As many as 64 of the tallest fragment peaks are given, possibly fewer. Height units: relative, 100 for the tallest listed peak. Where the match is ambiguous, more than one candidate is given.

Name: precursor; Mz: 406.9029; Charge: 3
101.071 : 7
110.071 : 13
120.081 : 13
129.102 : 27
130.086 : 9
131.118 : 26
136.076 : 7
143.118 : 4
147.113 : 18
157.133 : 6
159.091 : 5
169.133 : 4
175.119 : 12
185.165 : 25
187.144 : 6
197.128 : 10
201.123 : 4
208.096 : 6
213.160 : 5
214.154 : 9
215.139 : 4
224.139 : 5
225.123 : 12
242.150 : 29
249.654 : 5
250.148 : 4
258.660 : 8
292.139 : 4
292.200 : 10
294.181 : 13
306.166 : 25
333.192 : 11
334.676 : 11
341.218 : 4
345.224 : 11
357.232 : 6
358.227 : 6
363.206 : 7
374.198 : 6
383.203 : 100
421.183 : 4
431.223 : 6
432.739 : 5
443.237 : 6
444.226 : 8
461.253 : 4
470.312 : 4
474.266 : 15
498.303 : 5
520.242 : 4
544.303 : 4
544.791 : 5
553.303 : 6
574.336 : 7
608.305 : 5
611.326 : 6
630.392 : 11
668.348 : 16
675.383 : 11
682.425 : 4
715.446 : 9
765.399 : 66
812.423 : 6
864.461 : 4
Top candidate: LQLVPGHEGLR (99%)
Mods: none
Molecular formula: C54H91N17O15
Theoretical neutral mass: 1217.6881 Da
Error: -1.0 ppm
Explained intensity: 59%
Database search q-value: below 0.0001
Protein: T-cell surface glycoprotein CD5 (Cd5, P13379)
Residues: 159-169
Observed mass: 1217.687 Da
Residues the ladder does not order: G9-L10
Ion assignments: [(101.071, "imm. Q"), (110.071, "imm. H"), (169.133, "internal VP-28"), (175.119, "y1"), (185.165, "internal LV-28"), (197.128, "internal VP"), (213.160, "internal LV"), (214.154, "a2"), (224.139, "b2-18"), (225.123, "b2-17"), (242.150, "b2"), (292.139, "internal PGH"), (306.166, "y5^2"), (334.676, "y6^2"), (341.218, "internal QLV"), (345.224, "y3"), (374.198, "y7-18^2"), (383.203, "y7^2"), (421.183, "internal PGHE"), (432.739, "y8^2"), (474.266, "y4"), (544.303, "y10-18^2"), (544.791, "y10-17^2"), (553.303, "y10^2"), (611.326, "y5"), (668.348, "y6"), (765.399, "y7"), (864.461, "y8")]

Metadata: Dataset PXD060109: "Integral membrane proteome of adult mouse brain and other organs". organism=Mus musculus. Experimental condition: genotype: wild type; material: spleen; extract: integral membrane fraction (carbonate-extracted); time: adult. The protease here was trypsin.